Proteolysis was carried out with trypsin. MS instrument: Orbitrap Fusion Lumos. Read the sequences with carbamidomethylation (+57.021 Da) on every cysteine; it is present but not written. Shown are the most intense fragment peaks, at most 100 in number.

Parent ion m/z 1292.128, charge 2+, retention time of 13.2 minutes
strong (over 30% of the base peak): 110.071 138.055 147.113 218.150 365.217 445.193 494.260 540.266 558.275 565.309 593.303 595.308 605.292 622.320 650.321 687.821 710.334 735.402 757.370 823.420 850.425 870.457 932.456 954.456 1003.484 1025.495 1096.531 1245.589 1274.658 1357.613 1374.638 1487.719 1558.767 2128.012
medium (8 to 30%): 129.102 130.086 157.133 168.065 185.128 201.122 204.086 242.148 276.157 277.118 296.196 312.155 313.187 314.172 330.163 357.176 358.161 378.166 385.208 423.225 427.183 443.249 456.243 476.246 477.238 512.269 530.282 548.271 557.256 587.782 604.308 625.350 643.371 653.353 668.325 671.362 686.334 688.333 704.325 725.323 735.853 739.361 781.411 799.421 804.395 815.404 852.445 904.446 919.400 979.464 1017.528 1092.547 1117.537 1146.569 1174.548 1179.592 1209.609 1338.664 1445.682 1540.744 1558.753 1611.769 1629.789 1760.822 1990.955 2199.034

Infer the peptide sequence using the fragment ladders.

From precursor m/z 1292.128 and charge 2+, the neutral mass comes to 2582.241 Da.

y series, C-terminal end first, starting from the mass of water plus a proton (19.018):
y1 147.113: +128.095 = K
y2 218.150: +71.037 = A
y3 365.217: +147.067 = F
y4 494.260: +129.043 = E
y5 595.308: +101.048 = T
y6 710.334: +115.026 = D
y7 823.420: +113.086 = L/I
y8 954.456: +131.036 = M
y9 1025.495: +71.039 = A
y10 1096.531: +71.036 = A
y11 1209.609: +113.078 = L/I
y12 1338.664: +129.055 = E
y(n) 1990.955: +652.291 = an open gap
y(n) 2128.012: +137.057 = H
y(n) 2199.034: +71.022 = A
Difference between MH+ and the last y ion: 384.21 = an open gap

b series, read from the N-terminus, beginning at a proton (1.007):
b2 185.128: +184.121 = maybe A + L/I; order not shown
b3 314.172: +129.044 = E
b4 385.208: +71.036 = A
b5 456.243: +71.035 = A
b6 593.303: +137.060 = H
b7 650.321: +57.018 = G
b9 804.395: +154.074 = maybe G + P; order not shown
b10 932.456: +128.061 = Q
b11 1003.484: +71.028 = A
b12 1117.537: +114.053 = N
b13 1245.589: +128.052 = Q
b14 1374.638: +129.049 = E
b15 1487.719: +113.081 = L/I
b16 1558.767: +71.048 = A
b17 1629.789: +71.022 = A
b18 1760.822: +131.033 = M

The steps fix <184.121>EAAHG<154.074>QANQELAAMLDTEFAK, where a mass stands for residues that they leave open. I and L are not distinguished.

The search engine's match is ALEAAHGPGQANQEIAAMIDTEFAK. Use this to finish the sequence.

184.121 Da is AL, whose residues add up to 184.121.
154.074 Da is PG, whose residues add up to 154.074.
The whole peptide comes to 2582.244 Da, against 2582.241 measured.

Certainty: 0.99
Fragment matches:
mz,ion
494.260,y4
365.217,y3
1487.719,b15
595.308,y5
650.321,b7
593.303,b6
710.334,y6
687.821,b14^2
1096.531,y10
565.309,a6
932.456,b10
1374.638,b14
1245.589,b13
823.420,y7
1357.613,b14-NH3
110.071,Imm-H
1003.484,b11
1025.495,y9
1558.767,b16
218.150,y2
147.113,y1
2128.012,y20
954.456,y8
1117.537,b12
385.208,b4
815.404,b17^2
185.128,b2
1540.744,b16-H2O
456.243,b5
314.172,b3
129.102,y1-H2O
804.395,b9
201.122,y2-NH3
1629.789,b17
1990.955,y19
1760.822,b18
130.086,y1-NH3
157.133,a2
1611.769,b17-H2O
330.163,internal IDT
1209.609,y11
477.238,y4-NH3
2199.034,y21
1338.664,y12
735.853,b15-NH3^2
476.246,y4-H2O
1174.548,b23-H2O^2
378.166,internal TEF
312.155,internal IDT-H2O
277.118,internal EF